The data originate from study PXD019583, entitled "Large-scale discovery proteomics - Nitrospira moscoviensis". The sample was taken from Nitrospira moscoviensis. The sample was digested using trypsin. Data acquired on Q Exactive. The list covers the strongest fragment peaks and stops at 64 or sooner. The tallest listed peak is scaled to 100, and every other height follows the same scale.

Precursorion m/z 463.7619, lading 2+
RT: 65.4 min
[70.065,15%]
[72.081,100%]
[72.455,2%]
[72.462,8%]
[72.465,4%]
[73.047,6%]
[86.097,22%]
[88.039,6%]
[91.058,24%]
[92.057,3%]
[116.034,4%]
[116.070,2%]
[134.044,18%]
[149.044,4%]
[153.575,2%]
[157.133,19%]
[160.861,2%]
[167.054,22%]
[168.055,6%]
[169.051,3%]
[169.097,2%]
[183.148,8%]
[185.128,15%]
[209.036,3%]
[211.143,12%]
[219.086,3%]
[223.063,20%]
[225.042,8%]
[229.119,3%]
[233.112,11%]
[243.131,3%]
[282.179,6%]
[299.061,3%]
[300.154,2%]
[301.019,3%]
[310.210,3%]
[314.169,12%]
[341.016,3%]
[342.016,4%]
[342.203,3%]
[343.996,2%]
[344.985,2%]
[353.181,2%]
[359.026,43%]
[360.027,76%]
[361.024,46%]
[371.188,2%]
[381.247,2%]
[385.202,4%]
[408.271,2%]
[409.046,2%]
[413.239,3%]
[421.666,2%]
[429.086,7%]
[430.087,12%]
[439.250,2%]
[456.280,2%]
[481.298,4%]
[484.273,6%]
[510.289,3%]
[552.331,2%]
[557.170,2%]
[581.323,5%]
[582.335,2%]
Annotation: 134.04 y(1) +D; 233.11 y(2) +V; 185.13 b(2) +AL; 314.17 b(3) +E; 413.24 b(4) +V; 484.27 b(5) +A; 581.32 b(6) +P; 116.03 y(1)-H2O; 157.13 a(2); 456.28 a(5); 282.18 internal APL; 300.15 internal EVA; 310.21 internal PLV; 342.20 internal LEV; 381.25 internal VAPL; 70.07 imm P; 72.08 imm V; 86.10 imm L/I; 88.04 imm D
Plausible peptides:
1) ALEVAPLVD (confidence 99%)
Calculated mass: 925.5120 Da
Share of listed intensity explained: 40%
Bonds covered: 7 of 8
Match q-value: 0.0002
From protein: Uncharacterized protein (NITMOv2_2092, A0A0K2GCD0)
Protein positions: 120-128
Species: Nitrospira moscoviensis
Measured neutral mass: 925.509 Da
Residues the ladder does not order: A1-L2